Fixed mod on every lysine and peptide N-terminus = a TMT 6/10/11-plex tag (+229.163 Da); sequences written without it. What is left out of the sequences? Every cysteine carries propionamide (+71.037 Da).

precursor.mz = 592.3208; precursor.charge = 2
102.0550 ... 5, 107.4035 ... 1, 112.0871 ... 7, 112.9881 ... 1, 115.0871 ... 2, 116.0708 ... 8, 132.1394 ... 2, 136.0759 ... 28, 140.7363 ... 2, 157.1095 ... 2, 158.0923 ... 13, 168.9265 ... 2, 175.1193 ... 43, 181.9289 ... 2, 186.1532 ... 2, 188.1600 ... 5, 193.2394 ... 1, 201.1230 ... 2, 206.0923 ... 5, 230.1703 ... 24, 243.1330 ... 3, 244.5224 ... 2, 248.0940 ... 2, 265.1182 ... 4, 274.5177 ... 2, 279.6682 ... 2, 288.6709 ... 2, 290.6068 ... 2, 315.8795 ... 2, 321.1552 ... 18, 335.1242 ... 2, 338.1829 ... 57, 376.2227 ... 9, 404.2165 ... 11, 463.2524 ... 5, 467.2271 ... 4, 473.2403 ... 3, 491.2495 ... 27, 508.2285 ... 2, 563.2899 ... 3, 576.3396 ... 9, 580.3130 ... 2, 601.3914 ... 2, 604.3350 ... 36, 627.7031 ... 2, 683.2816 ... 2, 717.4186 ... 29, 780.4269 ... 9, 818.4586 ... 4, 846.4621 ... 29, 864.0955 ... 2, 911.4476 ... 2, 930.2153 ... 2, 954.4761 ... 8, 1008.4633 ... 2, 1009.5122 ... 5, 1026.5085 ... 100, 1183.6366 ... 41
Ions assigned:
  175.1193 y1 +R
  338.1829 y2 +Y
  467.2271 y3 +E
  580.3130 y4 +L
  780.4269 y6 +SI
  404.2165 b1 +C
  491.2495 b2 +S
  604.3350 b3 +I
  717.4186 b4 +L
  846.4621 b5 +E
  157.1095 y1-H2O
  158.0923 y1-NH3
  321.1552 y2-NH3
  473.2403 b2-H2O
  376.2227 a1
  463.2524 a2
  576.3396 a3
  1183.6366 precursor
  201.1230 int SI
  243.1330 int LE
  102.0550 Imm-E
  112.0871 Imm-R-NH3
  136.0759 Imm-Y
  230.1703 intact tag
Top hit: CSILEYR
Posterior probability: 99%
Formula: C49[13C]4H87N12[15N]O15S; Theoretical neutral mass: 1182.6270 Da; Bond coverage: 6 of 6; From protein: Disintegrin and metalloproteinase domain-containing protein 23 (Adam23, Q9R1V7); Species: Mus musculus; Observed mass: 1182.627 Da

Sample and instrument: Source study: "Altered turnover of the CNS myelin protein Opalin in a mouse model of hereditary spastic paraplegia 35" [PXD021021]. This one is from Mus musculus. Myelin purified from brain by sucrose gradient; acetone precipitation, DTT reduction, acrylamide alkylation, trypsin digestion, TMTsixplex labelling, OFFGEL fractionation (12 fractions), StageTip desalting; Easy-nLC C18 60 min gradient, Orbitrap Velos HCD top10. Enzymatic digestion was performed using trypsin. Spectra were acquired on LTQ Orbitrap Velos. Where isotope peaks gave a fragment's charge, it was converted to its singly charged m/z.